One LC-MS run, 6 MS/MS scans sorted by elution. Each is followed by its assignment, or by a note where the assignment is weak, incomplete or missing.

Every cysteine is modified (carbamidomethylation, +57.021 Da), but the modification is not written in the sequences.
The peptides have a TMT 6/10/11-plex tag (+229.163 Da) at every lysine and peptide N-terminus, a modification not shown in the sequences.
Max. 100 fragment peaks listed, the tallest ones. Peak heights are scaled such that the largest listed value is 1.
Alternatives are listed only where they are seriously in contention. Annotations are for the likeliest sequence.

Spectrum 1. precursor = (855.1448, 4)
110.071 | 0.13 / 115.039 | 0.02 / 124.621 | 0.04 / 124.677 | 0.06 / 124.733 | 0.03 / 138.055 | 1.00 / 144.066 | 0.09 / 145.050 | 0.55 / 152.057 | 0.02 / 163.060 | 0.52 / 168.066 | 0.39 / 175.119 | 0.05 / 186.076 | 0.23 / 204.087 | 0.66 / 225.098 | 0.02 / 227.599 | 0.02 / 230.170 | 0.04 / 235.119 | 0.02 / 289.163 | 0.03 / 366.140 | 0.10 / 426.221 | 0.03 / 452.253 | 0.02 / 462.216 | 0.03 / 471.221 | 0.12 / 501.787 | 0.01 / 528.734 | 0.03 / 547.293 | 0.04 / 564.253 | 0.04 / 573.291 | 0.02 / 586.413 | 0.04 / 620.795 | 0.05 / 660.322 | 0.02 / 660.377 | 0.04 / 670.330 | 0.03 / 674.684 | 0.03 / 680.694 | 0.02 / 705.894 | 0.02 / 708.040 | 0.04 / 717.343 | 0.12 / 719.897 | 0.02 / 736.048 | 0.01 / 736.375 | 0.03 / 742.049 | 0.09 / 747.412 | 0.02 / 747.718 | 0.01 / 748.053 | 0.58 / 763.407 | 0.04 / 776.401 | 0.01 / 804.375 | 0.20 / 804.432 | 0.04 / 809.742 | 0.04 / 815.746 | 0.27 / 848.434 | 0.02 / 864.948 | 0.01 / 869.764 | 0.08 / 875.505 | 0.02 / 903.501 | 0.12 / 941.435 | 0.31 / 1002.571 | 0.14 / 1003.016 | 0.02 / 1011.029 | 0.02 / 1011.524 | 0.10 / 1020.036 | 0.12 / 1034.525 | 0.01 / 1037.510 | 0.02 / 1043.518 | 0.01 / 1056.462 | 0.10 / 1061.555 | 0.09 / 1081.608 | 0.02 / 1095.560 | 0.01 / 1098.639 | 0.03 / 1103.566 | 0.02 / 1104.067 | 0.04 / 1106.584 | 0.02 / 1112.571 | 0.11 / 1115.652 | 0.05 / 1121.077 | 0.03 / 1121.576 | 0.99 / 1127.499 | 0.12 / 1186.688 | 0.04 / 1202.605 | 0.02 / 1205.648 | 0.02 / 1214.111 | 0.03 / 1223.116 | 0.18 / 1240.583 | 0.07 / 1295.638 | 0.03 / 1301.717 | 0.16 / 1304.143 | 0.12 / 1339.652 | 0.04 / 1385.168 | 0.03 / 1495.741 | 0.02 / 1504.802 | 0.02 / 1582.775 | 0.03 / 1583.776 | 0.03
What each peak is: y1 +R at 175.119 | y2 +N at 289.163 | y3 +H at 426.221 | y4 +F at 573.291 | y5 +S at 660.322 | y6 +G at 717.343 | y7 +S at 804.375 | y8 +H at 941.435 | y8++ at 471.221 | y9 +D at 1056.462 | y9++ at 528.734 | y10 +A at 1127.499 | y10++ at 564.253 | y11 +L at 1240.583 | y11++ at 620.795 | y12 +V at 1339.652 | y12++ at 670.330 | y14 +GV at 1495.741 | y15 +S at 1582.775 | y16++ +I at 848.434 | b9 at 1098.639 | y8-H2O++ at 462.216 | b9-NH3 at 1081.608 | HexNAc fragment at 138.055 | HexNAc fragment at 144.066 | HexNAc-2H2O at 168.066 | HexNAc-H2O at 186.076 | HexNAc at 204.087 | HexHexNAc at 366.140 | Y1+++ at 748.053 | Y2+++ at 815.746 | Y3+++ at 869.764 | Y0++ at 1020.036 | Y1++ at 1121.576 | Y2++ at 1223.116 | Y3++ at 1304.143 | Y4++ at 1385.168 | int HS at 225.098 | immonium H at 110.071 | intact tag at 230.170 | y15 isotope at 1583.776
Best candidate: N(+1378.48)ISGVVLADHSGSFHNR - high, 90%
Monoisotopic mass: 3416.5304 Da
Share of listed intensity explained: 68%
Cleavages seen: 15 of 16
From protein: Nicastrin (Ncstn, P57716)

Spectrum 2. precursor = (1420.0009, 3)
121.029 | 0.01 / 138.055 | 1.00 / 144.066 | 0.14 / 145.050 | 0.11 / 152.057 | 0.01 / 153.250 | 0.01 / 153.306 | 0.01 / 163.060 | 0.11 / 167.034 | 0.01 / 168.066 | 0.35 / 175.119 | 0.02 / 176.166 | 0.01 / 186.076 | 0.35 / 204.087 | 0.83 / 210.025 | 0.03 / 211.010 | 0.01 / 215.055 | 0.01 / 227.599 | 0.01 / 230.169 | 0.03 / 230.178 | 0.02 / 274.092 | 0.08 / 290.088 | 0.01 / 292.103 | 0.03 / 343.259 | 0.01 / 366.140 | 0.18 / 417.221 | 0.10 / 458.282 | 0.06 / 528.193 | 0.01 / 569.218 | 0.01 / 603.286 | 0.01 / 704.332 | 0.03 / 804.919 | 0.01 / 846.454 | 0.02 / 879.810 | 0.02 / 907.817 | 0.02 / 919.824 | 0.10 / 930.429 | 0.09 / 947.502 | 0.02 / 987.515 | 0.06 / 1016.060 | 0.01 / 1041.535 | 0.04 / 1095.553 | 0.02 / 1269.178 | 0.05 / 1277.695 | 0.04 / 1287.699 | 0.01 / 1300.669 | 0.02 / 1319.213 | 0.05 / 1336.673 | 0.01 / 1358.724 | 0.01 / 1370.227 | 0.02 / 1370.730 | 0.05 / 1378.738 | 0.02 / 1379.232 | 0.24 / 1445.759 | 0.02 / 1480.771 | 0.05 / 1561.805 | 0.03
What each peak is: y1 +R at 175.119 | y3 +NQ at 417.221 | y5 +AD at 603.286 | y6 +T at 704.332 | y8 +PE at 930.429 | y9 +K at 1287.699 | y10 +A at 1358.724 | y11 +S at 1445.759 | y12++ +Y at 804.919 | y15++ +TLA at 947.502 | b1 +L at 343.259 | HexNAc fragment at 138.055 | HexNAc fragment at 144.066 | HexNAc-2H2O at 168.066 | HexNAc-H2O at 186.076 | HexNAc at 204.087 | HexHexNAc at 366.140 | Hex2HexNAc at 528.193 | Y1+++ at 919.824 | Y2+++ at 987.515 | Y3+++ at 1041.535 | Y4+++ at 1095.553 | Y0++ at 1277.695 | Y1++ at 1379.232 | Y2++ at 1480.771 | Y3++ at 1561.805 | intact tag at 230.169
Best candidate: LGNFTLAYSAKPETADNQR plus an N-glycan near 1703 Da; its composition is open, taking the precursor as the M+1 isotope peak - high, 90%

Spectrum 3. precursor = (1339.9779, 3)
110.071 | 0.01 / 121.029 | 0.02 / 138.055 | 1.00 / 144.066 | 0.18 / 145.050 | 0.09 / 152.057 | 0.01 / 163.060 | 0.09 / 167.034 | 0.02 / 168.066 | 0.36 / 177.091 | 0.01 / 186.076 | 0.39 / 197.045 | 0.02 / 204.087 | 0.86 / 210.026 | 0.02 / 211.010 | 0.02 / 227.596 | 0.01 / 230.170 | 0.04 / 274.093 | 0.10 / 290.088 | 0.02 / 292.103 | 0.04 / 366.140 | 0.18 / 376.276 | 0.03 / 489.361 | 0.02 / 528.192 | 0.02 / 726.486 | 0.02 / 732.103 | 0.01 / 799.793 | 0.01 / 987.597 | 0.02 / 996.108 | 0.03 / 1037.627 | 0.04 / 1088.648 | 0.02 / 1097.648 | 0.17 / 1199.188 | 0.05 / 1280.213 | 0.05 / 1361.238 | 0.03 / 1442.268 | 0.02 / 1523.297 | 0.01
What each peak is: y1 +K at 376.276 | y2 +L at 489.361 | b4 at 726.486 | y7-NH3 at 1037.627 | HexNAc fragment at 138.055 | HexNAc fragment at 144.066 | HexNAc-2H2O at 168.066 | HexNAc-H2O at 186.076 | HexNAc at 204.087 | HexHexNAc at 366.140 | Hex2HexNAc at 528.192 | Y1+++ at 732.103 | Y2+++ at 799.793 | Y0++ at 996.108 | Y1++ at 1097.648 | Y2++ at 1199.188 | Y3++ at 1280.213 | Y4++ at 1361.238 | Y5++ at 1442.268 | intact tag at 230.170
Best candidate: RNILPNITTSYLK with an N-glycan of about 2027 Da, composition not settled - high, 90%

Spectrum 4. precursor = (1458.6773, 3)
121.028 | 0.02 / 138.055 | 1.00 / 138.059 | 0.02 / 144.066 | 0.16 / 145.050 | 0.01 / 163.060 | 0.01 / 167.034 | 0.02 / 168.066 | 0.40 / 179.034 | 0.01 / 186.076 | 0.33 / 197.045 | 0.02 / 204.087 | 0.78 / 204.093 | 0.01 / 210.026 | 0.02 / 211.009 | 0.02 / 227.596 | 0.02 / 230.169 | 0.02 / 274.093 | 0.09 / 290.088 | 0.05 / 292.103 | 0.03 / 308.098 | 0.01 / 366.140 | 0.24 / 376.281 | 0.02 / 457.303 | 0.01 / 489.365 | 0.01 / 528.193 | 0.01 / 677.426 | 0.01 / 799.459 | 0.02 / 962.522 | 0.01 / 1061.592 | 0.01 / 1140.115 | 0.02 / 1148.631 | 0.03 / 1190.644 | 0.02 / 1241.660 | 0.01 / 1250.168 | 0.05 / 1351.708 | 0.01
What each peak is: y1 +K at 376.281 | y2 +I at 489.365 | y4 +GM at 677.426 | b2 +NL at 457.303 | b5 +IND at 799.459 | b6 +Y at 962.522 | b7 +V at 1061.592 | b8 +S at 1148.631 | HexNAc fragment at 138.055 | HexNAc fragment at 144.066 | HexNAc-2H2O at 168.066 | HexNAc-H2O at 186.076 | HexNAc at 204.087 | HexHexNAc at 366.140 | Hex2HexNAc at 528.193 | Y1++ at 1250.168 | Y2++ at 1351.708
Best candidate: NLINDYVSNQTQGMIK, glycosylated (about 2077 Da of glycan, composition uncertain), taking the precursor as the M+1 isotope peak - high, 90%

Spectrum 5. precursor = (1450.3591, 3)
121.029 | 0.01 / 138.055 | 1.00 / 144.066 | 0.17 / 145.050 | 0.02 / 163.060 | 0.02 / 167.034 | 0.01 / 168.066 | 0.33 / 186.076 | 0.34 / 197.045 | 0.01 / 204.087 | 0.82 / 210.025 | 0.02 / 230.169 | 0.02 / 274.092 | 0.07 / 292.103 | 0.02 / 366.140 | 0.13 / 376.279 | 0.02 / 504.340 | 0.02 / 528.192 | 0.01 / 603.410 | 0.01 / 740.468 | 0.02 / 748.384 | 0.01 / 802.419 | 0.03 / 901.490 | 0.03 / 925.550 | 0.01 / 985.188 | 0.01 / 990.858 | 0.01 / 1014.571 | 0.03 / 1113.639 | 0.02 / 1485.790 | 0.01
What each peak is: nothing assigned
Best candidate: none found

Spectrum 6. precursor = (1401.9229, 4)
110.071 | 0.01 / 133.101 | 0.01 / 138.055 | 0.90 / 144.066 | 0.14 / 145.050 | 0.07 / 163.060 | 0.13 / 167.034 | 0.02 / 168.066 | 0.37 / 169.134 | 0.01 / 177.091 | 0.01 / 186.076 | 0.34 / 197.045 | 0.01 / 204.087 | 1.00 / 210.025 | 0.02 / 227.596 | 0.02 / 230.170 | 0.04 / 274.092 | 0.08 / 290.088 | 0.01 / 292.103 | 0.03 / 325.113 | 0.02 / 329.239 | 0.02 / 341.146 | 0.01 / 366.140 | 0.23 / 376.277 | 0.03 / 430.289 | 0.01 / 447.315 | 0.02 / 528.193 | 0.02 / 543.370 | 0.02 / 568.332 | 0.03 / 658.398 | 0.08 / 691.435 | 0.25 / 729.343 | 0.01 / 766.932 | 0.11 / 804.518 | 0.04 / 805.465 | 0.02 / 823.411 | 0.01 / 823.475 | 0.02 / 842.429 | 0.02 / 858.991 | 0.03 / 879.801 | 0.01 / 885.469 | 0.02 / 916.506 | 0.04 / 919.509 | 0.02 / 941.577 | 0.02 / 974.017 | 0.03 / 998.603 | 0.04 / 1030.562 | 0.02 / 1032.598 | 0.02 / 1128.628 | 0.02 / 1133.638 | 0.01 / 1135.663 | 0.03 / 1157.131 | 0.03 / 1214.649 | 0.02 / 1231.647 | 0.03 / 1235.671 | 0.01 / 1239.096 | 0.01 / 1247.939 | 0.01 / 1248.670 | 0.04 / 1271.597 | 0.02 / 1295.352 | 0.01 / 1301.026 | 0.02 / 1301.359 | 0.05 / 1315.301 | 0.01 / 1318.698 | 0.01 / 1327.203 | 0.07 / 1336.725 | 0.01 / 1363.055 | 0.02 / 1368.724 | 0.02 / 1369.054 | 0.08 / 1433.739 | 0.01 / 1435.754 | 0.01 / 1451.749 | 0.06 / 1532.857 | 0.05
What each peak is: y1 +K at 376.277 | y2 +A at 447.315 | y4 +PF at 691.435 | y5 +I at 804.518 | y6 +H at 941.577 | y7 +G at 998.603 | y8 +H at 1135.663 | y8++ at 568.332 | y12 at 1532.857 | y12++ at 766.932 | y13++ +L at 823.475 | y14++ +A at 858.991 | y15++ +D at 916.506 | y16++ +D at 974.017 | y17++ +L at 1030.562 | y19++ +PV at 1128.628 | y20++ +G at 1157.131 | y23++ +PEN at 1327.203 | b1 +V at 329.239 | b2 +T at 430.289 | b3 +L at 543.370 | b4 +D at 658.398 | b5 +F at 805.465 | b6 +N at 919.509 | b7 +L at 1032.598 | b8 +T at 1133.638 | b9 +D at 1248.670 | y23-NH3++ at 1318.698 | b9-NH3 at 1231.647 | HexNAc fragment at 138.055 | HexNAc fragment at 144.066 | HexNAc-2H2O at 168.066 | HexNAc-H2O at 186.076 | HexNAc at 204.087 | HexHexNAc at 366.140 | Hex2HexNAc at 528.193 | Y0+++ at 1301.026 | Y1+++ at 1368.724 | int PEN at 341.146 | immonium H at 110.071 | intact tag at 230.170 | Y0+++ isotope at 1301.359 | Y1+++ isotope at 1369.054
Best candidate: VTLDFNLTDPENGPVLDDALPNSVHGHIPFAK carrying about 1703 Da of N-glycan of unsettled composition, taking the precursor as the M+1 isotope peak - high, 90%

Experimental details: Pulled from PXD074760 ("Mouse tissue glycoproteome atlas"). The origin of the sample is Mus musculus. Sample conditions: strain: C57BL/6N; material: small intestine; extract: glycopeptide enriched (ZIC-HILIC); sex: 5 male and 5 female mice plus pooled reference in one TMT set. Digestion: trypsin. The instrument was Orbitrap Exploris 240, and the fragmentation method was HCD.